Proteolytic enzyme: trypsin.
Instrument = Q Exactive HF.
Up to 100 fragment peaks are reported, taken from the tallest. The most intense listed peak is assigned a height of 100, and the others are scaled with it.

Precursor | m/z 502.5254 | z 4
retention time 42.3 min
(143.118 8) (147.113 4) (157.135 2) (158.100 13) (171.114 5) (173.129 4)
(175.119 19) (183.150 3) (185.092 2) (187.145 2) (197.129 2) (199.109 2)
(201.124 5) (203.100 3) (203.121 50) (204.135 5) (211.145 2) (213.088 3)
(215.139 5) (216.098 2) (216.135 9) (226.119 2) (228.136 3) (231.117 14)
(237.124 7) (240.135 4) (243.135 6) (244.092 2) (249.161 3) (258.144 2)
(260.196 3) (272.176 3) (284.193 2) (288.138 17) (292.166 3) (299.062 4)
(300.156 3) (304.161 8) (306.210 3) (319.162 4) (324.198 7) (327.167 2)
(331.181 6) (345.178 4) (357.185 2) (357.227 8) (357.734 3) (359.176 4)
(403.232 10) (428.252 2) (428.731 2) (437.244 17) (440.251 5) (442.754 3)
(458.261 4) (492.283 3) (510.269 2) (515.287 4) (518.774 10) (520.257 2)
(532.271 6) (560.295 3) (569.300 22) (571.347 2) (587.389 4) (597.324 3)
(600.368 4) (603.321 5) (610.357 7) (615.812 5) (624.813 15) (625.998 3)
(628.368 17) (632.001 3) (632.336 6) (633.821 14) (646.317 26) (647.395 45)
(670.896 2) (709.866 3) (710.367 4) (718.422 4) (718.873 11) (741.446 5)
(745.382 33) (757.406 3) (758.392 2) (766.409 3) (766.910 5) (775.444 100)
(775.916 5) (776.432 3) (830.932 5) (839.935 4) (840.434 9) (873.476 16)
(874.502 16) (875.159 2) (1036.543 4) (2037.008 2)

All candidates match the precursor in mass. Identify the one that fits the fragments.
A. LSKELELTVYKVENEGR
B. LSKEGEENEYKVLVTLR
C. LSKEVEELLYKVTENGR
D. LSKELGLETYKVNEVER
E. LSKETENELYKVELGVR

D.

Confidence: 0.99
Marked peaks:
| m/z | ion |
|---|---|
| 173.129 | a2 |
| 175.119 | y1 |
| 201.124 | b2 |
| 300.156 | int(ELG) |
| 304.161 | y2 |
| 327.167 | int(SKE-18) |
| 345.178 | int(SKE) |
| 403.232 | y3 |
| 428.252 | int(KELG) |
| 428.731 | y7-17^2+ |
| 437.244 | y7^2+ |
| 440.251 | b4-18 |
| 458.261 | b4 |
| 492.283 | int(TYKV) |
| 518.774 | y8^2+ |
| 532.271 | y4 |
| 560.295 | y14^3+ |
| 569.300 | y9^2+ |
| 571.347 | b5 |
| 600.368 | a6 |
| 610.357 | b6-18 |
| 624.813 | y10-18^2+ |
| 628.368 | b6 |
| 632.001 | y16^3+ |
| 632.336 | y16^3+ iso1 |
| 633.821 | y10^2+ |
| 646.317 | y5 |
| 709.866 | y12-18^2+ |
| 710.367 | y12-17^2+ |
| 718.873 | y12^2+ |
| 741.446 | b7 |
| 745.382 | y6 |
| 766.409 | y13-18^2+ |
| 766.910 | y13-17^2+ |
| 830.932 | y14-18^2+ |
| 839.935 | y14^2+ |
| 840.434 | y14^2+ iso1 |
| 873.476 | y7 |
| 1036.543 | y8 |